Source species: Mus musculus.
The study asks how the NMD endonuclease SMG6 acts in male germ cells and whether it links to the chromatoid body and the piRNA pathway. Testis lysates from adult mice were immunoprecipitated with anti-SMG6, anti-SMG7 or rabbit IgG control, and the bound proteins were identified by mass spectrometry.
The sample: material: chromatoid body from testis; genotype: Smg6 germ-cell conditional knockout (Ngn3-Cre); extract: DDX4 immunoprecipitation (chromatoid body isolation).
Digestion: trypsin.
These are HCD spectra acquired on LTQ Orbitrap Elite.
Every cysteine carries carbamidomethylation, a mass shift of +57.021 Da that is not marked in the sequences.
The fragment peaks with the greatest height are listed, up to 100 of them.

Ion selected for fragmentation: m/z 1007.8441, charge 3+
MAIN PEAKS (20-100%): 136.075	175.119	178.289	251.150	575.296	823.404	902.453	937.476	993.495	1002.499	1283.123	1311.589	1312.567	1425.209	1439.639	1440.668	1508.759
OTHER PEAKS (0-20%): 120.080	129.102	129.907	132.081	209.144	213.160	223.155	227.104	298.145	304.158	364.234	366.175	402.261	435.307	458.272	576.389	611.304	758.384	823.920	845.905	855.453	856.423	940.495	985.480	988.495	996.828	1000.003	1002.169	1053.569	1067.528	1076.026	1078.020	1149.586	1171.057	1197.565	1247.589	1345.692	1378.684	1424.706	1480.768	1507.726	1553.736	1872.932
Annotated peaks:
575.296  y9^2+
175.119  y1
136.075  imm(Y)
758.384  y6-17
940.495  b8
1247.589  y10-17
458.272  b4
1053.569  b9
1872.932  b15
1149.586  y9
1002.169  precursor-17^3+
402.261  y3
366.175  internal-HID
855.453  y7-17
Hits:
1. LTSRPQWALYQYHIDYNPLMEARR [good]
PTMs: none
Calculated monoisotopic mass: 3020.5079 Da
Mass error: +0.8 ppm
Backbone bonds with an ion: 6 of 23
Protein: Piwi-like protein 1 (Piwil1, Q9JMB7)
Protein positions: 122-145
Organism: Mus musculus